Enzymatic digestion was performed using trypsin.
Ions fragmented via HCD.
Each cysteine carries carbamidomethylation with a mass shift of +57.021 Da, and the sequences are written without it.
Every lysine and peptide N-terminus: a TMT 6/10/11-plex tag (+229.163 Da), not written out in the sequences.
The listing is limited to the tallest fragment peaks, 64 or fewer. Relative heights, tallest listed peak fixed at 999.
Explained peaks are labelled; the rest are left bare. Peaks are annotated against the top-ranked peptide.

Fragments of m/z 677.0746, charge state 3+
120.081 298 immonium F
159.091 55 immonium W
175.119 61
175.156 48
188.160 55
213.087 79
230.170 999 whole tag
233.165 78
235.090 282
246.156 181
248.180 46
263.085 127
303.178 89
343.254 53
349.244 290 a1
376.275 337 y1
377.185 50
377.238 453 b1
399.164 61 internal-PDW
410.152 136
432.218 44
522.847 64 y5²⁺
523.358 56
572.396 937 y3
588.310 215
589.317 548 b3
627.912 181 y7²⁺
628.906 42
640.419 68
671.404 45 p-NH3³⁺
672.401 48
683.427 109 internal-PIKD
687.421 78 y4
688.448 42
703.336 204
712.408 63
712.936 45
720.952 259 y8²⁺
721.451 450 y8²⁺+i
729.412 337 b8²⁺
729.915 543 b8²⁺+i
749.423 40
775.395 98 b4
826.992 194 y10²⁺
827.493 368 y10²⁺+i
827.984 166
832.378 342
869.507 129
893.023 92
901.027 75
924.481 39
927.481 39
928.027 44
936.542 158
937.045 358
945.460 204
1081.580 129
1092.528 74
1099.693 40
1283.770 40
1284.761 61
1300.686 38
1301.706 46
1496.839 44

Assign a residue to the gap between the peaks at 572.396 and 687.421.
For a gap of 115.025, the match is aspartate (D), with residue mass 115.027.

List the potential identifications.
FPDWPIKDPVK, probability 0.99

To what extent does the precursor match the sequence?
The theoretical value, m/z 677.0745, yields a relative error of +0.1 ppm.

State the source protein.
DnaJ homolog subfamily C member 13 (DNAJC13, O75165, Homo sapiens), residues 1267 to 1277; the same sequence is also encoded elsewhere (other genes: 1).

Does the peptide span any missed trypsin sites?
1, located after K7.